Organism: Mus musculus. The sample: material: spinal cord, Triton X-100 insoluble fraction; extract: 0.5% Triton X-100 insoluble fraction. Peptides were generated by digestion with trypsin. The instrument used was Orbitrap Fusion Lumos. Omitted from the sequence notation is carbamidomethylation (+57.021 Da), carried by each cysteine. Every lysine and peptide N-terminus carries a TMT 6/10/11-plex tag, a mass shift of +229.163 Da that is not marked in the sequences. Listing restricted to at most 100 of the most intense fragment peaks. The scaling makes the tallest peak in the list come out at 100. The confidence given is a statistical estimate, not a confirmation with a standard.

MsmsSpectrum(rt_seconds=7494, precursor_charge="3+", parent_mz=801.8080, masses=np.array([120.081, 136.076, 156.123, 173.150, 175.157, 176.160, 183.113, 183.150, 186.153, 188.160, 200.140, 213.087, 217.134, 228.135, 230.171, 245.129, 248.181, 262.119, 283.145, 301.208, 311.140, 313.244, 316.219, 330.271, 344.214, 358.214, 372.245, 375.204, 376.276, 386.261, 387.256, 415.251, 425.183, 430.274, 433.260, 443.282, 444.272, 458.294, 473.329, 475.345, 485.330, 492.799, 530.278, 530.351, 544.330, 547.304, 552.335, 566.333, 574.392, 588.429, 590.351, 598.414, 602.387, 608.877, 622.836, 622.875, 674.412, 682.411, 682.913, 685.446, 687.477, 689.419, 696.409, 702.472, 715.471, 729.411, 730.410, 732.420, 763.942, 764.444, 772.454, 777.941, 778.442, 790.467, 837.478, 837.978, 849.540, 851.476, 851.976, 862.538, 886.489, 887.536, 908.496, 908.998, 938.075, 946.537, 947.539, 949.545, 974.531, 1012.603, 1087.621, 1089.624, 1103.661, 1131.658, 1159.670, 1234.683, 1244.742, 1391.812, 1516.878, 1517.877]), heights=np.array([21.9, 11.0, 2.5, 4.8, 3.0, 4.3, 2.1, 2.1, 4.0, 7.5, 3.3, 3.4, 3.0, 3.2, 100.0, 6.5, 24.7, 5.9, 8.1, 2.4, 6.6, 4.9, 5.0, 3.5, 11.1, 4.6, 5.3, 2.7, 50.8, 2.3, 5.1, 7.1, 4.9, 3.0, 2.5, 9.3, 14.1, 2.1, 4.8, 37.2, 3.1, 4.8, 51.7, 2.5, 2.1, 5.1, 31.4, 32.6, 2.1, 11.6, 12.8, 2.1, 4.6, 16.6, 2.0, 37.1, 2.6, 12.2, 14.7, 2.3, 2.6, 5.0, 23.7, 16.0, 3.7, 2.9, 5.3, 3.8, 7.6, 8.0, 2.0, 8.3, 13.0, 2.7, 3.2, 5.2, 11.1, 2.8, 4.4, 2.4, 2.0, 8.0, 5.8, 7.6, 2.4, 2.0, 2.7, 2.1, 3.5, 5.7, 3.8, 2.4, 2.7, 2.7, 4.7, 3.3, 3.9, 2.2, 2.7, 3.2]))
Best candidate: NADKPFLFYFNIVK [very strong]
Theoretical neutral mass: 2402.3971 Da
Explained intensity: 68%
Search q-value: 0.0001
Protein match: Choline transporter-like protein 2 (Slc44a2, Q8BY89)
Position in protein: 81-94
Species: Mus musculus
Observed mass: 2402.402 Da
Residues the ladder does not order: none
Fragment matches: 120.08 (imm F), 136.08 (imm Y), 200.14 (int(NI-CO)), 217.13 (int(PF-CO)), 228.14 (int(NI)), 230.17 (intact tag), 245.13 (int(PF)), 262.12 (int(FN)), 283.15 (int(FY-CO)), 311.14 (int(FY)), 316.22 (a1), 344.21 (b1), 358.21 (int(PFL)), 375.20 (int(FNI)), 376.28 (y1), 387.26 (a2), 415.25 (b2), 425.18 (int(YFN)), 444.27 (b4^2), 475.35 (y2), 492.80 (b5^2), 530.28 (b3), 544.33 (int(ADK)), 566.33 (b6^2), 588.43 (y3), 602.39 (int(KPF)), 622.88 (b7^2), 685.45 (y4-NH3), 696.41 (b8^2), 702.47 (y4), 715.47 (int(KPFL)), 777.94 (b9^2), 778.44 (b9^2 isotope), 849.54 (y5), 851.48 (b10^2), 851.98 (b10^2 isotope), 887.54 (b4), 908.50 (b11^2), 909.00 (b11^2 isotope), 1012.60 (y6), 1103.66 (a6), 1131.66 (b6), 1159.67 (y7), 1244.74 (b7), 1391.81 (b8), 1516.88 (y10), 1517.88 (y10 isotope)